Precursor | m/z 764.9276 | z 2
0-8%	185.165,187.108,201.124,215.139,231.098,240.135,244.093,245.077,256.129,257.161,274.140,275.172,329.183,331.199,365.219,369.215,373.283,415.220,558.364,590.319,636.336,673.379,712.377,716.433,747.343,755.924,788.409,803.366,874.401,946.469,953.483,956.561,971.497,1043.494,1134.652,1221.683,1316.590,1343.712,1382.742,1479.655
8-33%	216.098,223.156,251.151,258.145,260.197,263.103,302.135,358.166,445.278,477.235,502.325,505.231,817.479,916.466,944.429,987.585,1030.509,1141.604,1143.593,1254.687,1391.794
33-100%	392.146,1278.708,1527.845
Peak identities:
ion	m/z
y2	275.172
y4	445.278
y5	558.364
y7	716.433
y8	817.479
y10	987.585
y11	1134.652
y12	1221.683
y13	1278.708
y14	1391.794
b2	251.151
b7	712.377
b10	971.497
b12	1141.604
b13	1254.687
b14	1382.742
y2-18	257.161
y2-17	258.145
b10-18	953.483
a2	223.156
precursor-18(2+)	755.924
GITG internal	329.183
Candidates:
1. HLGSFGITGTLGLQK - 99%
Modified residues: none
Chemical formula: C69H113N19O20
Explained intensity: 34%
Cleavages seen: 12 of 14
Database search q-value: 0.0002
Protein: Protein GCN20 (GCN20, P43535)
Location: 633-647
Organism: Saccharomyces cerevisiae
Observed mass: 1527.841 Da
Stretches of unproven order: G6-I7, G9-T10

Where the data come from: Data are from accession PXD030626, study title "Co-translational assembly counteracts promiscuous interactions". Material from Saccharomyces cerevisiae was analysed. Sample conditions: material: affinity pull-down eluate. The enzyme used for digestion was trypsin. Mass spectrometer used: Orbitrap Fusion Lumos. The software merged each recognised isotope cluster into one peak at charge 1.